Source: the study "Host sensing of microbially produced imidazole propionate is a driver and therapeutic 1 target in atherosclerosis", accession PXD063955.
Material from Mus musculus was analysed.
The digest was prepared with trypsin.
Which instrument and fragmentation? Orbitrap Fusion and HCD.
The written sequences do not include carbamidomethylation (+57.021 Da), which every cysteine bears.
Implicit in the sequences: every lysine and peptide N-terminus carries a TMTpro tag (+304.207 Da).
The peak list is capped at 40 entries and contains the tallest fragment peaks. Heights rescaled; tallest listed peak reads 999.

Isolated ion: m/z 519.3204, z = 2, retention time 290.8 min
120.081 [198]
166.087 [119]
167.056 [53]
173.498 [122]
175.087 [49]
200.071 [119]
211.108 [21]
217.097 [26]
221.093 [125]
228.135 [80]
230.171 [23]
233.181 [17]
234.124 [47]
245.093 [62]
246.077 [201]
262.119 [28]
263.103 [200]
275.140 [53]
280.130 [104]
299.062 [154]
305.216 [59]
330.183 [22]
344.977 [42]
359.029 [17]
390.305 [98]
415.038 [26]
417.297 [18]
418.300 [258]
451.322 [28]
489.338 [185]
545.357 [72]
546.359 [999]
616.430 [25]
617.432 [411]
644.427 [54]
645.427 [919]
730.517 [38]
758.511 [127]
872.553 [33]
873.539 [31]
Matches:
1. LAGVINF (near certain, 99%)
Formula: C43[13C]7H81N9[15N]2O12
Backbone bonds with an ion: 6 of 6
From protein: 26S proteasome non-ATPase regulatory subunit 12 (Psmd12, Q9D8W5)
Protein's organism: Mus musculus
Measured neutral mass: 1036.626 Da
Cleavage: one end was not made by the enzyme
Residues the ladder does not order: none
Fragment assignments:
120.081 [198] (imm. F)
166.087 [119] (y1)
167.056 [53] (unassigned)
173.498 [122] (unassigned)
175.087 [49] (unassigned)
200.071 [119] (unassigned)
211.108 [21] (unassigned)
217.097 [26] (unassigned)
221.093 [125] (unassigned)
228.135 [80] (internal-IN)
230.171 [23] (unassigned)
233.181 [17] (unassigned)
234.124 [47] (unassigned)
245.093 [62] (unassigned)
246.077 [201] (unassigned)
262.119 [28] (y2-18)
263.103 [200] (y2-17)
275.140 [53] (unassigned)
280.130 [104] (y2)
299.062 [154] (unassigned)
305.216 [59] (intact tag)
330.183 [22] (unassigned)
344.977 [42] (unassigned)
359.029 [17] (unassigned)
390.305 [98] (a1)
415.038 [26] (unassigned)
417.297 [18] (unassigned)
418.300 [258] (b1)
451.322 [28] (unassigned)
489.338 [185] (b2)
545.357 [72] (unassigned)
546.359 [999] (b3)
616.430 [25] (unassigned)
617.432 [411] (a4)
644.427 [54] (unassigned)
645.427 [919] (b4)
730.517 [38] (a5)
758.511 [127] (b5)
872.553 [33] (b6)
873.539 [31] (unassigned)